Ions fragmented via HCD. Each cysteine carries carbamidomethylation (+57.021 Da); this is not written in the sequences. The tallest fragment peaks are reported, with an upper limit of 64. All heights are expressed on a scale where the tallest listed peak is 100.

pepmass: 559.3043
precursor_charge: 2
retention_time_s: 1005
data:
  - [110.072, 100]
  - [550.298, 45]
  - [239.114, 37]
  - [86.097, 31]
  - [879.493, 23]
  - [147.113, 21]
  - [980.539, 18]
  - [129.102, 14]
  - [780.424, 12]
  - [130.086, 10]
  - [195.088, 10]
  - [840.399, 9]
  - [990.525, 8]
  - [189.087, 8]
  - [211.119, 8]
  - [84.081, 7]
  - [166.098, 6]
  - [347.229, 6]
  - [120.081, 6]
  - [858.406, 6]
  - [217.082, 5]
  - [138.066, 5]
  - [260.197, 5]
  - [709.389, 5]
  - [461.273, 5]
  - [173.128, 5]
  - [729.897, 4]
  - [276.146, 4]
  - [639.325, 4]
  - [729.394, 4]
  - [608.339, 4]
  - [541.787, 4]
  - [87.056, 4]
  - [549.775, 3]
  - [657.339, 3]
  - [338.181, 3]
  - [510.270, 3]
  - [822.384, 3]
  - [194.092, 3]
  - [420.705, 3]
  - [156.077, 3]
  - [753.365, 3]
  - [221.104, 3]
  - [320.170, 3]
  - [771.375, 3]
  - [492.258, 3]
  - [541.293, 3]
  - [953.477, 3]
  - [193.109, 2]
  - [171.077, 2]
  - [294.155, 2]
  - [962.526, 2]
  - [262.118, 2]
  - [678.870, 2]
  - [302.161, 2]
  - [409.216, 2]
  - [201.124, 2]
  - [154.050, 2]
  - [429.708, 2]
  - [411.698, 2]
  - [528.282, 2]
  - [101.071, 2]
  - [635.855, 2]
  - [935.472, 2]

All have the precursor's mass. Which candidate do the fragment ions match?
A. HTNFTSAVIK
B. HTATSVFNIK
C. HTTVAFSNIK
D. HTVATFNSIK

D, i.e. HTVATFNSIK. For the b and y ions, the match counts are 7 for A, 7 for B, 11 for C and 17 for D.

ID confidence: secure
Explained peaks:
ion	m/z
Imm-K-NH3	84.08
Imm-L/I	86.10
Imm-N	87.06
Imm-H	110.07
Imm-F	120.08
y1-H2O	129.10
y1-NH3	130.09
y1	147.11
TV-CO internal	173.13
TV internal	201.12
a2	211.12
b2-H2O	221.10
b2	239.11
y2	260.20
FN internal	262.12
b3-H2O	320.17
b3	338.18
y3	347.23
b4	409.22
b8-H2O^2+	420.71
b8^2+	429.71
y4	461.27
b5-H2O	492.26
b5	510.27
precursor-H2O^2+	550.30
y5	608.34
b6-H2O	639.33
b6	657.34
y6	709.39
b7-H2O	753.37
b7	771.38
y7	780.42
b8-H2O	840.40
b8	858.41
y8	879.49
b9-H2O	953.48
y9-H2O	962.53
y9	980.54